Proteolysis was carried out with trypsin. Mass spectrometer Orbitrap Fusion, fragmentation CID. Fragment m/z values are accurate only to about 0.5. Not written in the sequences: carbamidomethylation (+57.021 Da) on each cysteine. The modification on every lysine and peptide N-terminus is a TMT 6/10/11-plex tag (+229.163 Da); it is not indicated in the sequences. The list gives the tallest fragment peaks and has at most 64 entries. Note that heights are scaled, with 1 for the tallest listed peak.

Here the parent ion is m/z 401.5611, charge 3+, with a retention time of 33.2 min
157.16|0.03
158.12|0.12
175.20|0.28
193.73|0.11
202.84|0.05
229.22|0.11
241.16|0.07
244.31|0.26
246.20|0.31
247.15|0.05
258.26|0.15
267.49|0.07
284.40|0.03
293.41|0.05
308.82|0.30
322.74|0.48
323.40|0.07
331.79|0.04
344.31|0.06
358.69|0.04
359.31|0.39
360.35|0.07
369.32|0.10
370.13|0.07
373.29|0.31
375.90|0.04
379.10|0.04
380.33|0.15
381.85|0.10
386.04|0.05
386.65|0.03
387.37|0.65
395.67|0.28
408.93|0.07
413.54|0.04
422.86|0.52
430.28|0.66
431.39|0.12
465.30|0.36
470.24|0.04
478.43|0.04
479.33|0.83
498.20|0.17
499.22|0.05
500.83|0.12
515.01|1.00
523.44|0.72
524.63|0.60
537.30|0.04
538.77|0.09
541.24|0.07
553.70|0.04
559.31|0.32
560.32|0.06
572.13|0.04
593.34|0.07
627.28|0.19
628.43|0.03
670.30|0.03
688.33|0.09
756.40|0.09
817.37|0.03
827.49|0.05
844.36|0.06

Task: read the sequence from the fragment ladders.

For precursor m/z 401.5611 and charge 3+: neutral mass 1201.661 Da.

y-ion series, C-terminus onward, starting at 19.018 (water plus a proton):
y1 175.20: +156.18 = R
y2 246.20: +71.00 = A
y3 359.31: +113.11 = L/I
y4 430.28: +70.97 = A
y5 559.31: +129.03 = E
y6 688.33: +129.02 = E
y7 817.37: +129.04 = E
From the final y ion to the whole peptide (MH+): 385.30 = R with the terminal +229.16

So the match is REEEALAR, and its mass works out to 1201.662 Da. Note that the steps do not separate L from I.

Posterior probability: 99%
Matched peaks:
- y1-H2O, 157.16
- y1-NH3, 158.12
- y1, 175.20
- b1 2+, 193.73
- y2-NH3, 229.22
- y2, 246.20
- b2 2+, 258.26
- b3 2+, 322.74
- y3, 359.31
- y3 isotope, 360.35
- b4 2+, 387.37
- prec-H2O 3+, 395.67
- b5 2+, 422.86
- y4, 430.28
- y4 isotope, 431.39
- b6 2+, 479.33
- b7 2+, 515.01
- y5, 559.31
- y5 isotope, 560.32
- b3-NH3, 627.28
- b3-NH3 isotope, 628.43
- y6, 688.33
- b4-NH3, 756.40
- y7, 817.37
- b5, 844.36